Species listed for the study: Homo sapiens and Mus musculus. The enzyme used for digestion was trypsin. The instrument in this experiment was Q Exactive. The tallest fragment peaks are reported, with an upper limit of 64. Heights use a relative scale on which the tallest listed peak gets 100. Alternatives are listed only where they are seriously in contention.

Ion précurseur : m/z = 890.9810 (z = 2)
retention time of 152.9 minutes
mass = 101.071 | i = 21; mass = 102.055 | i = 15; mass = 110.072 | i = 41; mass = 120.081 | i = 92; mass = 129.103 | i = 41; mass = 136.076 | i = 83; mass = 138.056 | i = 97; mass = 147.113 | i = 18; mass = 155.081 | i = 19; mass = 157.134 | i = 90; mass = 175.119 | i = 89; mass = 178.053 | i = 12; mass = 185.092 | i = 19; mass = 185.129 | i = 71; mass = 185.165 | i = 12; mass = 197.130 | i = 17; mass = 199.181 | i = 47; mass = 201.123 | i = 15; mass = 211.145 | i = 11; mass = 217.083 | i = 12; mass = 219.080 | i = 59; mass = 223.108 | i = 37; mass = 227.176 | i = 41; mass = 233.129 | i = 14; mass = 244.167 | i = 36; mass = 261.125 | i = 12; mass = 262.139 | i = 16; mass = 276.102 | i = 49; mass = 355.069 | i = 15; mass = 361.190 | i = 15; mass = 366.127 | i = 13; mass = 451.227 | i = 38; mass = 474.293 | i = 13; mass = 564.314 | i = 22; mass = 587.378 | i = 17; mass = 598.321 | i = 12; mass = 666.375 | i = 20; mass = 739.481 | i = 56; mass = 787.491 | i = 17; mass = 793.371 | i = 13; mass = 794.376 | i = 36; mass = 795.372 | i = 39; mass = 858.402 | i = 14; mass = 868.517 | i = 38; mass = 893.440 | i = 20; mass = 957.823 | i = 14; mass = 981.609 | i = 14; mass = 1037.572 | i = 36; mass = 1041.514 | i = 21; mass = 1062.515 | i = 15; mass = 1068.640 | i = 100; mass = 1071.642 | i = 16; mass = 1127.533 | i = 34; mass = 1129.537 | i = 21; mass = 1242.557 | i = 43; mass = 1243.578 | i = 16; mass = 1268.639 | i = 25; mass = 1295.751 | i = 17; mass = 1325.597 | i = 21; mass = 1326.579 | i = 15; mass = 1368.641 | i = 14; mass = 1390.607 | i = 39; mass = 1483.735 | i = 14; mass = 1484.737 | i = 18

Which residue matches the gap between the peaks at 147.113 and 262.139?
The distance between the peaks is 115.026, which fits the residue mass of aspartate (D), 115.027.

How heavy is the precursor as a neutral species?
1779.947 Da, from (m/z − 1.00728) × 2.

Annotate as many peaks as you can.
102.055 -> imm(E); 129.103 -> y1-H2O; 136.076 -> imm(Y); 147.113 -> y1; 157.134 -> a2; 185.129 -> b2; 262.139 -> y2; 474.293 -> y4; 587.378 -> y5; 787.491 -> y7; 1483.735 -> y13; 1484.737 -> y13 M+1

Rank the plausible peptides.
AIIDTTESYSLLIVDK
Confidence: almost certain, 99%

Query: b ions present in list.
b2.

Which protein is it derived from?
Titin (TTN, Q8WZ42, Homo sapiens), residues 30418 to 30433.